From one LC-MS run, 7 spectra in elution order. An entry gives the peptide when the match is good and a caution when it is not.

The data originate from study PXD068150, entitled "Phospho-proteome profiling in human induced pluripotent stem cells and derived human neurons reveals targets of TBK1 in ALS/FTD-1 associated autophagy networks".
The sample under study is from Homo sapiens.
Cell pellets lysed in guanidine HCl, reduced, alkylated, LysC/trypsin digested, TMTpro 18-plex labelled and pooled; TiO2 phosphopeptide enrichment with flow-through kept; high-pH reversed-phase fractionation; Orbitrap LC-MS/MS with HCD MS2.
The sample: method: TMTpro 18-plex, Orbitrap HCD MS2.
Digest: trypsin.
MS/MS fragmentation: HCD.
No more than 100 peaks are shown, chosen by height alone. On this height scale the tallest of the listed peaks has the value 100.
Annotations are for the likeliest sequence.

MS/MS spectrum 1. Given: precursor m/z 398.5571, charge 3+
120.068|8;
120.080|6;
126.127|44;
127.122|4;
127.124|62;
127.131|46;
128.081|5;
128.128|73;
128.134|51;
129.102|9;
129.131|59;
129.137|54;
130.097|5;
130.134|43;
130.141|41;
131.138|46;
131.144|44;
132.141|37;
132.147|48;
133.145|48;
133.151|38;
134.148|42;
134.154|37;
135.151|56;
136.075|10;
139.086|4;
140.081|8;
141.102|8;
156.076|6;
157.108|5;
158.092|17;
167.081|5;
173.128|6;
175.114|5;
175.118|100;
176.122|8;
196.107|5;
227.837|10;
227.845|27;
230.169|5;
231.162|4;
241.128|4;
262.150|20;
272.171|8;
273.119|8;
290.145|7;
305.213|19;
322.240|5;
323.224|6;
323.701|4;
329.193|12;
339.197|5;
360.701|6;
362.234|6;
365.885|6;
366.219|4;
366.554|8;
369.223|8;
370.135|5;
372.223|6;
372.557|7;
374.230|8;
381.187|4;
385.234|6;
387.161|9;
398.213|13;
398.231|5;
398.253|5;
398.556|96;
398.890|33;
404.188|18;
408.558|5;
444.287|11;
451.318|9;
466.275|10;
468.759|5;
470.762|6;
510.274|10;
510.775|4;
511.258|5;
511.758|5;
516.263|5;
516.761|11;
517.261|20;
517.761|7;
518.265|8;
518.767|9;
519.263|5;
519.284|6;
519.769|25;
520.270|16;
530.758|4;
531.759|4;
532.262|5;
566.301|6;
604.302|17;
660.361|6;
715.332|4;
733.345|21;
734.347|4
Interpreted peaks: 175.118 is y1 | 290.145 is y2 | 404.188 is y3 | 604.302 is y5 | 733.345 is y6 | 231.162 is b1++ | 339.197 is b3++ | 510.274 is b6++ | 157.108 is y1-H2O | 158.092 is y1-NH3 | 273.119 is y2-NH3 | 387.161 is y3-NH3 | 715.332 is y6-H2O | 660.361 is b3-NH3 | 398.556 is precursor+++ | 305.213 is whole tag | 126.127 is tag reporter | 127.122 is tag reporter | 127.124 is tag reporter | 127.131 is tag reporter | 128.128 is tag reporter | 128.134 is tag reporter | 129.131 is tag reporter | 129.137 is tag reporter | 130.134 is tag reporter | 130.141 is tag reporter | 131.138 is tag reporter | 131.144 is tag reporter | 132.141 is tag reporter | 132.147 is tag reporter | 133.145 is tag reporter | 133.151 is tag reporter | 134.148 is tag reporter | 134.154 is tag reporter | 135.151 is tag reporter | 176.122 is y1 M+1 | 398.890 is precursor+++ M+1 | 510.775 is b6++ M+1 | 734.347 is y6 M+1
Best hit: (+304.21)-RESINDR
Probability correct: 99%
Modified residues: a TMTpro tag on the N-terminus
Neutral mass: 1192.649 Da

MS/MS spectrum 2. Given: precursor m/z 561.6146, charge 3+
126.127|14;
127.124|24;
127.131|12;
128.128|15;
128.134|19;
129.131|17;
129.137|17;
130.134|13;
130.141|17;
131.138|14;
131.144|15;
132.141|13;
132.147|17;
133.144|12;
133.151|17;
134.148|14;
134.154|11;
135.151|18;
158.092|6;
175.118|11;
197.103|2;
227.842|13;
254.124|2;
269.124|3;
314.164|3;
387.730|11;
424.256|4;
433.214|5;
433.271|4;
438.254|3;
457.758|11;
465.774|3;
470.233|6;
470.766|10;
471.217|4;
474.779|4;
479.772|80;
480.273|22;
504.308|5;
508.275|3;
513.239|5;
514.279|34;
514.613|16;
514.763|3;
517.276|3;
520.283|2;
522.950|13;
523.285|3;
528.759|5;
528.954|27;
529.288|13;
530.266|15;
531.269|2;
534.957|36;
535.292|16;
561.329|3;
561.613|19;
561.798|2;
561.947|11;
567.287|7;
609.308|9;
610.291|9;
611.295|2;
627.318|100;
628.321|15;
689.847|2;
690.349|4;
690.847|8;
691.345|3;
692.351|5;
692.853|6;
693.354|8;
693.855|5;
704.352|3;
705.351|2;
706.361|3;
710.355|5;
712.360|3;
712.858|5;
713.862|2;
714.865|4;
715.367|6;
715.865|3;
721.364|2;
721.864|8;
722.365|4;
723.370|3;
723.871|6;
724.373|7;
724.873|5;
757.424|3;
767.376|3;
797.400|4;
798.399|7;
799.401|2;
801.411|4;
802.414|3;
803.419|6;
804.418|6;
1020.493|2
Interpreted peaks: 175.118 is y1 | 433.214 is y5 | 530.266 is y6 | 627.318 is y7 | 314.164 is y7++ | 433.271 is b2 | 504.308 is b3 | 387.730 is b6++ | 528.759 is b8++ | 158.092 is y1-NH3 | 513.239 is y6-NH3 | 609.308 is y7-H2O | 610.291 is y7-NH3 | 710.355 is y8-H2O | 757.424 is b6-NH3 | 479.772 is b8-H3PO4++ | 528.954 is precursor-H3PO4+++ | 561.613 is precursor+++ | 269.124 is int. PGGG | 126.127 is tag reporter | 127.124 is tag reporter | 127.131 is tag reporter | 128.128 is tag reporter | 128.134 is tag reporter | 129.131 is tag reporter | 129.137 is tag reporter | 130.134 is tag reporter | 130.141 is tag reporter | 131.138 is tag reporter | 131.144 is tag reporter | 132.141 is tag reporter | 132.147 is tag reporter | 133.144 is tag reporter | 133.151 is tag reporter | 134.148 is tag reporter | 134.154 is tag reporter | 135.151 is tag reporter | 480.273 is b8-H3PO4++ M+1 | 529.288 is precursor-H3PO4+++ M+1 | 531.269 is y6 M+1 | 561.947 is precursor+++ M+1 | 611.295 is y7-NH3 M+1 | 628.321 is y7 M+1
Best hit: (+304.21)-GAAGGRT(+79.97)TPPGGGSR
Probability correct: 60%
Alternative assignments: (+304.21)-GAAGGRTT(+79.97)PPGGGSR (prob. 40%)
Neutral mass: 1681.822 Da

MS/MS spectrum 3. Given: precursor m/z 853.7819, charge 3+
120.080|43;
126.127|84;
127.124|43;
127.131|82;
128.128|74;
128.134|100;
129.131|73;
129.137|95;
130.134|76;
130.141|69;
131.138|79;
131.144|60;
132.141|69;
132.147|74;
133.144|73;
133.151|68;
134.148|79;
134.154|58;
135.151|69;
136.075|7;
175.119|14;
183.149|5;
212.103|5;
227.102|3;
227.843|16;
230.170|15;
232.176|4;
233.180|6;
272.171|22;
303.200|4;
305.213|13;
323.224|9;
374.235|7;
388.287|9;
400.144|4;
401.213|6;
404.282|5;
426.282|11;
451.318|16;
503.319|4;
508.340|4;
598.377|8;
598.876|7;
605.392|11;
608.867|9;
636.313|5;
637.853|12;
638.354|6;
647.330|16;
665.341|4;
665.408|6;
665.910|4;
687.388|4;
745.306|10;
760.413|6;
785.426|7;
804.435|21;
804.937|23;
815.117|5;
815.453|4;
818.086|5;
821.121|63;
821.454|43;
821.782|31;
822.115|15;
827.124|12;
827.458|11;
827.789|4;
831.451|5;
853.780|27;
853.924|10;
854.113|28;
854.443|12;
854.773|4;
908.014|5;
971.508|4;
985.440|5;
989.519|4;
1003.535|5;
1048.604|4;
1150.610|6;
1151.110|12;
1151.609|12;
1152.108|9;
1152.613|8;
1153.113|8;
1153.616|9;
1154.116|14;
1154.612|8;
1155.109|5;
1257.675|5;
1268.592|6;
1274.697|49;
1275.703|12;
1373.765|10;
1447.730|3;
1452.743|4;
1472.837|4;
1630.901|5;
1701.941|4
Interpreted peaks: 175.119 is y1 | 272.171 is y2 | 401.213 is y3 | 1048.604 is y6 | 1274.697 is y8 | 637.853 is y8++ | 1373.765 is y9 | 687.388 is y9++ | 1472.837 is y10 | 1630.901 is y12 | 1701.941 is y13 | 908.014 is y14++ | 745.306 is b4 | 1257.675 is y8-NH3 | 647.330 is b4-H3PO4 | 760.413 is b5-H3PO4 | 831.451 is b6-H3PO4 | 989.519 is b8-H3PO4 | 821.121 is precursor-H3PO4+++ | 853.780 is precursor+++ | 1003.535 is int. PETNK(+304.21)E | 305.213 is whole tag | 126.127 is tag reporter | 127.124 is tag reporter | 127.131 is tag reporter | 128.128 is tag reporter | 128.134 is tag reporter | 129.131 is tag reporter | 129.137 is tag reporter | 130.134 is tag reporter | 130.141 is tag reporter | 131.138 is tag reporter | 131.144 is tag reporter | 132.141 is tag reporter | 132.147 is tag reporter | 133.144 is tag reporter | 133.151 is tag reporter | 134.148 is tag reporter | 134.154 is tag reporter | 135.151 is tag reporter | 638.354 is y8++ M+1 | 821.454 is precursor-H3PO4+++ M+1 | 821.782 is precursor-H3PO4+++ M+2 | 822.115 is precursor-H3PO4+++ M+3 | 854.113 is precursor+++ M+1 | 854.443 is precursor+++ M+2 | 854.773 is precursor+++ M+3 | 1275.703 is y8 M+1
Best hit: (+304.21)-S(+79.97)TGDIAGTVVPETNK(+304.21)EPR
Probability correct: 95%
Modified residues: a TMTpro tag on the N-terminus, phosphorylation on S1 and a TMTpro tag on K15
Neutral mass: 2558.324 Da

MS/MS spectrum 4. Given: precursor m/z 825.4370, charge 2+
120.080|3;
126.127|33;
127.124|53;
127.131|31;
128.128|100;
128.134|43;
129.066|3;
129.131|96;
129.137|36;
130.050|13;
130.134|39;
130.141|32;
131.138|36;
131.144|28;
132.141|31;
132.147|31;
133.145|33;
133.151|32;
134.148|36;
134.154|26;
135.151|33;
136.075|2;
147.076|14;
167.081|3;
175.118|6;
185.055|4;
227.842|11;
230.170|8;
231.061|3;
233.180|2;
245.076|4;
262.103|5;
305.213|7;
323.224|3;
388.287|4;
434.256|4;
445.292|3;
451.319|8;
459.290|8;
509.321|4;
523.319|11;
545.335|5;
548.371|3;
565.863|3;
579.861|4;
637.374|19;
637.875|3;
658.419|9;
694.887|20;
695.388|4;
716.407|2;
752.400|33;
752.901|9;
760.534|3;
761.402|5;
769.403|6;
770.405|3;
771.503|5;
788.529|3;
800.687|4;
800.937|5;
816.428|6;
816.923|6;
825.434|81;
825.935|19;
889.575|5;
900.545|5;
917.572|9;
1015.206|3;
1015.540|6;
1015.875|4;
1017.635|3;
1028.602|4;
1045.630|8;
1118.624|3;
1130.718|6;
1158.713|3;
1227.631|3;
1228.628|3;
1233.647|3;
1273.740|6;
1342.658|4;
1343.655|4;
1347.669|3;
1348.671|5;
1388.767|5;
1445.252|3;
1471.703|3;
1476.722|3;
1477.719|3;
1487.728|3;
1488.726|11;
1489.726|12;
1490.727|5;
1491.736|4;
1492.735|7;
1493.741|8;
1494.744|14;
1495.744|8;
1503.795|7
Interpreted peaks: 147.076 is y1 | 262.103 is y2 | 788.529 is b4 | 917.572 is b5 | 459.290 is b5++ | 1045.630 is b6 | 523.319 is b6++ | 1158.713 is b7 | 579.861 is b7++ | 1273.740 is b8 | 637.374 is b8++ | 1388.767 is b9 | 694.887 is b9++ | 1503.795 is b10 | 752.400 is b10++ | 129.066 is y1-H2O | 245.076 is y2-NH3 | 545.335 is b2-NH3 | 658.419 is b3-NH3 | 771.503 is b4-NH3 | 900.545 is b5-NH3 | 1028.602 is b6-NH3 | 760.534 is a4 | 889.575 is a5 | 1017.635 is a6 | 1130.718 is a7 | 816.428 is precursor-H2O++ | 825.434 is precursor++ | 231.061 is int. DD | 305.213 is whole tag | 126.127 is tag reporter | 127.124 is tag reporter | 127.131 is tag reporter | 128.128 is tag reporter | 128.134 is tag reporter | 129.131 is tag reporter | 129.137 is tag reporter | 130.134 is tag reporter | 130.141 is tag reporter | 131.138 is tag reporter | 131.144 is tag reporter | 132.141 is tag reporter | 132.147 is tag reporter | 133.145 is tag reporter | 133.151 is tag reporter | 134.148 is tag reporter | 134.154 is tag reporter | 135.151 is tag reporter | 637.875 is b8++ M+1 | 695.388 is b9++ M+1 | 752.901 is b10++ M+1 | 825.935 is precursor++ M+1
Best hit: (+304.21)-RTLLEQLDDDQ
Probability correct: 99%
Modified residues: a TMTpro tag on the N-terminus
Neutral mass: 1648.859 Da

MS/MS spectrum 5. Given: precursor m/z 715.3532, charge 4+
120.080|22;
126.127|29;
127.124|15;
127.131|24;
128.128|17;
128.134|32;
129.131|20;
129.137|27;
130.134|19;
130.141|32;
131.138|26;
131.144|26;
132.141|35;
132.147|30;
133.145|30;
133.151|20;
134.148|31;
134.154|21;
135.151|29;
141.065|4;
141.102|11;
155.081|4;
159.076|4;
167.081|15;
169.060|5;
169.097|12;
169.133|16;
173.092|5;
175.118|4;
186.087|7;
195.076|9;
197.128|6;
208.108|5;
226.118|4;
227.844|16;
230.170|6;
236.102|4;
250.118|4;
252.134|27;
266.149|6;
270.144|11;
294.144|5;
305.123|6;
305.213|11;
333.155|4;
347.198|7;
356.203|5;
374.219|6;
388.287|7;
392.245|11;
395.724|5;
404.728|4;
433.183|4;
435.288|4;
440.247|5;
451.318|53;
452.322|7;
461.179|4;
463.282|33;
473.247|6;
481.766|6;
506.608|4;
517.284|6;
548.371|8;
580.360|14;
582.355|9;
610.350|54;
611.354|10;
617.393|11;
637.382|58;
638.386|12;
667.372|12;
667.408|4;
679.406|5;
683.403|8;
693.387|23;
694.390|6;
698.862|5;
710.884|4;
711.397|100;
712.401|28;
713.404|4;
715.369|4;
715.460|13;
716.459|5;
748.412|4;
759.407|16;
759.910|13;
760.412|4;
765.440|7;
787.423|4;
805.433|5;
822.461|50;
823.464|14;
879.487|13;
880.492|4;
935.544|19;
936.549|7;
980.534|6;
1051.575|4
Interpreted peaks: 451.318 is y1 | 580.360 is y2 | 637.382 is y3 | 765.440 is y4 | 822.461 is y5 | 935.544 is y6 | 392.245 is b1 | 463.282 is b2 | 610.350 is b3 | 711.397 is b4 | 879.487 is b6 | 980.534 is b7 | 1051.575 is b8 | 748.412 is y4-NH3 | 374.219 is y4-H2O++ | 805.433 is y5-NH3 | 693.387 is b4-H2O | 435.288 is a2 | 582.355 is a3 | 683.403 is a4 | 141.065 is int. TG-H2O | 141.102 is int. PA-CO | 155.081 is int. AT-H2O | 159.076 is int. TG | 169.097 is int. PA | 169.133 is int. PV-CO | 173.092 is int. AT | 186.087 is int. GQ | 197.128 is int. PV | 252.134 is int. TPA-H2O | 270.144 is int. TPA | 461.179 is int. PS(+79.97)PV | 120.080 is immonium F | 305.213 is whole tag | 126.127 is tag reporter | 127.124 is tag reporter | 127.131 is tag reporter | 128.128 is tag reporter | 128.134 is tag reporter | 129.131 is tag reporter | 129.137 is tag reporter | 130.134 is tag reporter | 130.141 is tag reporter | 131.138 is tag reporter | 131.144 is tag reporter | 132.141 is tag reporter | 132.147 is tag reporter | 133.145 is tag reporter | 133.151 is tag reporter | 134.148 is tag reporter | 134.154 is tag reporter | 135.151 is tag reporter | 452.322 is y1 M+1 | 611.354 is b3 M+1 | 638.386 is y3 M+1 | 694.390 is b4-H2O M+1 | 712.401 is b4 M+1 | 713.404 is b4 M+2 | 823.464 is y5 M+1 | 880.492 is b6 M+1 | 936.549 is y6 M+1
Best hit: (+304.21)-SAFTPATATGSS(+79.97)PS(+79.97)PVLGQGEK(+304.21)
Probability correct: 70%
Alternative assignments: (+304.21)-SAFTPATATGS(+79.97)SPS(+79.97)PVLGQGEK(+304.21) (prob. 20%); (+304.21)-SAFTPATATGS(+79.97)S(+79.97)PSPVLGQGEK(+304.21) (prob. 5%)
Neutral mass: 2857.384 Da

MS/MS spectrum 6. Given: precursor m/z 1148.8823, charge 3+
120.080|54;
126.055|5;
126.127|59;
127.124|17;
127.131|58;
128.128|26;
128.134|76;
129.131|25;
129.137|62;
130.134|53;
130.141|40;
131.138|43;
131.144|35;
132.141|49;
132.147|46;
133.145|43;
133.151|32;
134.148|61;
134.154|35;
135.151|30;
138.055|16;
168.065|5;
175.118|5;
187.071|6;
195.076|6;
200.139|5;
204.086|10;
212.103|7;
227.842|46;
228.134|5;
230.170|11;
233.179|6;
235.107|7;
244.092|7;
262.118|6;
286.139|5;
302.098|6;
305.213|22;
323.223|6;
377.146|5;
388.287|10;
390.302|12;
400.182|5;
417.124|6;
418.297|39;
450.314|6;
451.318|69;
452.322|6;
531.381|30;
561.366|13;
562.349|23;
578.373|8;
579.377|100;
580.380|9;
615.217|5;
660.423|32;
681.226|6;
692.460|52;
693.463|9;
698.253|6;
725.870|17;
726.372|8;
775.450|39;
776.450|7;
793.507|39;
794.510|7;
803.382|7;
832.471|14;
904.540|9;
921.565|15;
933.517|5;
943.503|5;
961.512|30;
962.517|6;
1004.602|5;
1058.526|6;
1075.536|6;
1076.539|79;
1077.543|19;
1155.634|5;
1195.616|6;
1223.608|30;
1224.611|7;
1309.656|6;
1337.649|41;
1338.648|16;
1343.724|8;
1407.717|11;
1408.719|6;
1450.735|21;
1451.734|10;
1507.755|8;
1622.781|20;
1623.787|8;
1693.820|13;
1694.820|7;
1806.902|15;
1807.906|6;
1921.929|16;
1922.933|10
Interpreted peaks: 451.318 is y1 | 579.377 is y2 | 692.460 is y3 | 793.507 is y4 | 921.565 is y5 | 1155.634 is y7 | 418.297 is b1 | 531.381 is b2 | 660.423 is b3 | 775.450 is b4 | 832.471 is b5 | 961.512 is b6 | 1076.539 is b7 | 1223.608 is b8 | 1337.649 is b9 | 1450.735 is b10 | 1507.755 is b11 | 1622.781 is b12 | 1693.820 is b13 | 1806.902 is b14 | 1921.929 is b15 | 561.366 is y2-H2O | 562.349 is y2-NH3 | 904.540 is y5-NH3 | 1004.602 is y6-CH4SO | 943.503 is b6-H2O | 1058.526 is b7-H2O | 390.302 is a1 | 933.517 is a6 | 1195.616 is a8 | 1309.656 is a9 | 187.071 is int. GE | 200.139 is int. NL-CO | 228.134 is int. NL | 244.092 is int. GDA | 262.118 is int. FN | 286.139 is int. LGD | 302.098 is int. EDG | 377.146 is int. DFN | 400.182 is int. NLGD | 417.124 is int. DGED | 120.080 is immonium F | 305.213 is whole tag | 126.127 is tag reporter | 127.124 is tag reporter | 127.131 is tag reporter | 128.128 is tag reporter | 128.134 is tag reporter | 129.131 is tag reporter | 129.137 is tag reporter | 130.134 is tag reporter | 130.141 is tag reporter | 131.138 is tag reporter | 131.144 is tag reporter | 132.141 is tag reporter | 132.147 is tag reporter | 133.145 is tag reporter | 133.151 is tag reporter | 134.148 is tag reporter | 134.154 is tag reporter | 135.151 is tag reporter | 452.322 is y1 M+1 | 580.380 is y2 M+1 | 693.463 is y3 M+1 | 776.450 is b4 M+1 | 794.510 is y4 M+1 | 962.517 is b6 M+1 | 1077.543 is b7 M+1 | 1224.611 is b8 M+1 | 1338.648 is b9 M+1 | 1451.734 is b10 M+1 | 1623.787 is b12 M+1 | 1694.820 is b13 M+1 | 1807.906 is b14 M+1 | 1922.933 is b15 M+1
Best hit: (+304.21)-LLEDGEDFNLGDALDSS(+79.97)NSM(+15.99)QTIQK(+304.21)
Probability correct: 80%
Alternative assignments: (+304.21)-LLEDGEDFNLGDALDS(+79.97)SNSM(+15.99)QTIQK(+304.21) (prob. 15%)
Neutral mass: 3443.625 Da

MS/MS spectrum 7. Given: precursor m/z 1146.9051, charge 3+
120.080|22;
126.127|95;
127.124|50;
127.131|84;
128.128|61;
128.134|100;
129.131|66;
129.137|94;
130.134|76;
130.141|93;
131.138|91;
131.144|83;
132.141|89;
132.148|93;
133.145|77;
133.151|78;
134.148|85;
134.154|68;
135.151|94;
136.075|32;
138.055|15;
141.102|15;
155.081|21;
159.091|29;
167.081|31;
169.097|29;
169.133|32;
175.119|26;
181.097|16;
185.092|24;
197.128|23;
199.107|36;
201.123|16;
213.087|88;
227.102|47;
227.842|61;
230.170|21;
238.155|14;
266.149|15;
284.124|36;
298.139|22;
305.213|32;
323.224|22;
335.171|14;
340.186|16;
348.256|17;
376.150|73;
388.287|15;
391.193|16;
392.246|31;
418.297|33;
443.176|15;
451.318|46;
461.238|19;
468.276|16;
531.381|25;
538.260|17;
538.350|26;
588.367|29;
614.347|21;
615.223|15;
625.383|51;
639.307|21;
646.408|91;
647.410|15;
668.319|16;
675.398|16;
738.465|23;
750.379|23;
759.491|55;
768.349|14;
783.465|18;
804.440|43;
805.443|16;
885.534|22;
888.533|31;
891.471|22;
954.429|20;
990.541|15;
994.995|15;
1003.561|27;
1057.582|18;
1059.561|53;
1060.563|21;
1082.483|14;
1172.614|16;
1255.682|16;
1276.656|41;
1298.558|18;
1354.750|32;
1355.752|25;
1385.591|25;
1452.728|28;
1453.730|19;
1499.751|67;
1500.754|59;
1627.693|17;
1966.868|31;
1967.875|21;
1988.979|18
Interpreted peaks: 451.318 is y1 | 538.350 is y2 | 625.383 is y3 | 738.465 is y4 | 885.534 is y5 | 1057.582 is y7 | 392.246 is b1 | 588.367 is b3 | 675.398 is b4 | 804.440 is b5 | 891.471 is b6 | 990.541 is b7 | 1452.728 is b11 | 1059.561 is b8-H3PO4 | 1255.682 is b10-H3PO4 | 1354.750 is b11-H3PO4 | 376.150 is int. PDY | 120.080 is immonium F | 136.075 is immonium Y | 305.213 is whole tag | 126.127 is tag reporter | 127.124 is tag reporter | 127.131 is tag reporter | 128.128 is tag reporter | 128.134 is tag reporter | 129.131 is tag reporter | 129.137 is tag reporter | 130.134 is tag reporter | 130.141 is tag reporter | 131.138 is tag reporter | 131.144 is tag reporter | 132.141 is tag reporter | 132.148 is tag reporter | 133.145 is tag reporter | 133.151 is tag reporter | 134.148 is tag reporter | 134.154 is tag reporter | 135.151 is tag reporter | 805.443 is b5 M+1 | 1060.563 is b8-H3PO4 M+1 | 1355.752 is b11-H3PO4 M+1 | 1453.730 is b11 M+1
Best hit: (+304.21)-SPVSESVS(+79.97)PVVPDYLPTENGDFLSSK(+304.21)
Probability correct: 90%
Modified residues: a TMTpro tag on the N-terminus, phosphorylation on S8 and a TMTpro tag on K26
Neutral mass: 3437.693 Da